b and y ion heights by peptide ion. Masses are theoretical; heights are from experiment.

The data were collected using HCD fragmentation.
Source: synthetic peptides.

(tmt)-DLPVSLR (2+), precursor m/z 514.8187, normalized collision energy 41
(175.12 75) = y1
(288.20 7) = y2
(345.20 71) = b1
(375.24 7) = y3
(458.28 90) = b2
(474.30 3) = y4
(555.33 24) = b3
(571.36 31) = y5
(654.40 36) = b4
(684.44 100) = y6
(741.43 30) = b5

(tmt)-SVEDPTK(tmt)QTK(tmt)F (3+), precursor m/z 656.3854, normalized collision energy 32
(317.20 2) = b1
(416.27 1) = b2
(545.31 2) = b3
(555.36 1) = y5++
(608.35 2) = b7++
(624.39 1) = y3
(654.41 100) = y7++
(660.34 45) = b4
(672.38 2) = b8++
(711.92 3) = y8++
(752.45 1) = y4
(776.44 1) = y9++
(825.98 1) = y10++

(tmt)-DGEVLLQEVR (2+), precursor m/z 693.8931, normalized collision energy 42
(175.12 56) = y1
(274.19 57) = y2
(345.20 100) = b1
(402.22 3) = b2
(403.23 4) = y3
(531.26 26) = b3
(630.33 39) = b4
(644.37 6) = y5
(743.41 39) = b5
(757.46 4) = y6
(856.50 21) = b6
(984.56 6) = b7
(985.57 3) = y8
(1042.59 46) = y9
(1113.60 4) = b8
(1212.67 3) = b9

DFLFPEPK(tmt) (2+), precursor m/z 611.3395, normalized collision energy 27
(263.10 42) = b2
(350.22 28) = y4++
(376.19 65) = b3
(376.28 4) = y1
(423.75 21) = y5++
(473.33 36) = y2
(523.26 8) = b4
(602.37 4) = y3
(699.42 100) = y4
(846.49 7) = y5
(959.58 1) = y6

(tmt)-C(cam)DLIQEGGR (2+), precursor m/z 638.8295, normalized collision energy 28
(175.12 32) = y1
(289.16 90) = y3
(390.20 21) = b1
(418.20 9) = y4
(505.23 100) = b2
(546.26 16) = y5
(618.31 57) = b3
(659.35 14) = y6
(731.40 53) = b4
(772.43 70) = y7
(859.45 33) = b5
(887.46 17) = y8
(988.50 52) = b6
(1045.52 6) = b7
(1102.54 9) = b8

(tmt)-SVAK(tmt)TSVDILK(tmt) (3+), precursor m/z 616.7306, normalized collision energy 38
(317.20 14) = b1
(376.28 32) = y1
(416.27 11) = b2
(422.79 10) = b4++
(473.31 9) = b5++
(487.31 7) = b3
(489.36 20) = y2
(516.83 20) = b6++
(566.36 10) = b7++
(602.44 37) = y3
(623.87 100) = b8++
(680.42 18) = b9++
(681.44 6) = y8++
(716.96 10) = y9++
(717.47 22) = y4
(736.96 10) = b10++
(766.49 7) = y10++
(816.54 5) = y5
(844.57 1) = b4
(903.57 6) = y6
(1004.62 6) = y7
(1131.71 1) = b7
(1246.74 4) = b8

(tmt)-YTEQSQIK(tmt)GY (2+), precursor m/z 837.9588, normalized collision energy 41
(393.23 74) = b1
(494.28 36) = b2
(596.36 77) = y3
(623.32 73) = b3
(709.44 29) = y4
(751.38 66) = b4
(837.50 7) = y5
(838.41 100) = b5
(924.54 25) = y6
(966.47 79) = b6
(1052.59 14) = y7
(1079.56 23) = b7

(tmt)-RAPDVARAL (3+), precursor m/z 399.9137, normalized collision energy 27
(132.10 6) = y1
(193.64 8) = b1++
(203.14 4) = y2
(229.16 7) = b2++
(265.18 1) = y5++
(335.20 100) = b4++
(359.24 4) = y3
(371.22 5) = y7++
(384.73 6) = b5++
(420.25 5) = b6++
(430.28 21) = y4
(529.35 33) = y5
(644.37 5) = y6
(741.43 4) = y7
(812.46 1) = y8

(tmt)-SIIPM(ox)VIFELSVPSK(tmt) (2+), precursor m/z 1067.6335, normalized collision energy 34
(317.20 19) = b1
(376.28 11) = y1
(430.29 64) = b2
(463.31 2) = y2
(543.37 82) = b3
(560.36 100) = y3
(640.42 2) = b4
(659.43 12) = y4
(746.46 15) = y5
(787.46 5) = b5
(859.55 11) = y6
(886.53 7) = b6
(988.59 6) = y7
(999.61 5) = b7
(1135.66 10) = y8
(1146.68 2) = b8
(1248.74 6) = y9
(1275.72 3) = b9
(1347.81 2) = y10
(1388.81 2) = b10
(1475.84 2) = b11
(1591.90 5) = y12

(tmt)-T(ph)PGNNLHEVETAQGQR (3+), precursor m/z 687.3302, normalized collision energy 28
(175.12 16) = y1
(360.20 13) = y3
(411.18 76) = b1
(488.26 11) = y4
(522.25 65) = b7++
(559.29 16) = y5
(565.26 5) = b3
(577.78 73) = y10++
(586.77 93) = b8++
(634.32 11) = y11++
(636.30 33) = b9++
(660.34 44) = y6
(679.30 9) = b4
(691.34 6) = y12++
(700.82 24) = b10++
(748.37 4) = y13++
(751.35 5) = b11++
(786.87 4) = b12++
(789.38 56) = y7
(793.34 27) = b5
(825.40 100) = y15++
(850.90 5) = b13++
(888.45 76) = y8
(906.43 42) = b6
(943.44 3) = b15++
(1017.50 66) = y9
(1154.55 25) = y10

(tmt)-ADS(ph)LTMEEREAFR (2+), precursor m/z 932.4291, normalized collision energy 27
(175.12 18) = y1
(301.21 5) = b1
(322.19 4) = y2
(393.22 11) = y3
(416.23 100) = b2
(522.27 6) = y4
(678.37 11) = y5
(696.32 2) = b4
(724.82 12) = y11++
(807.41 12) = y6
(1057.45 5) = b7
(1168.54 3) = y9
(1281.63 4) = y10
(1448.62 12) = y11

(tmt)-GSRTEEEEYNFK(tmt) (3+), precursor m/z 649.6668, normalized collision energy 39
(262.18 3) = y2++
(265.67 14) = b3++
(287.19 7) = b1
(316.19 4) = b4++
(374.22 4) = b2
(376.28 100) = y1
(380.71 26) = b5++
(445.23 30) = b6++
(465.25 3) = y5++
(509.75 33) = b7++
(523.34 73) = y2
(530.32 3) = b3
(574.28 52) = b8++
(637.39 63) = y3
(655.81 22) = b9++
(712.83 29) = b10++
(760.42 5) = b5
(786.36 7) = b11++
(800.45 31) = y4
(889.46 9) = b6
(929.49 12) = y5
(1018.50 5) = b7
(1058.54 4) = y6
(1147.54 11) = b8
(1187.58 4) = y7
(1424.65 3) = b10

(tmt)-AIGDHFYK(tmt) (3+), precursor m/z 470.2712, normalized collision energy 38
(301.21 8) = b1
(362.20 28) = b5++
(376.28 30) = y1
(412.24 4) = y4++
(414.29 6) = b2
(435.74 2) = b6++
(471.31 6) = b3
(498.26 1) = y6++
(539.34 62) = y2
(586.34 100) = b4
(686.41 28) = y3
(723.40 10) = b5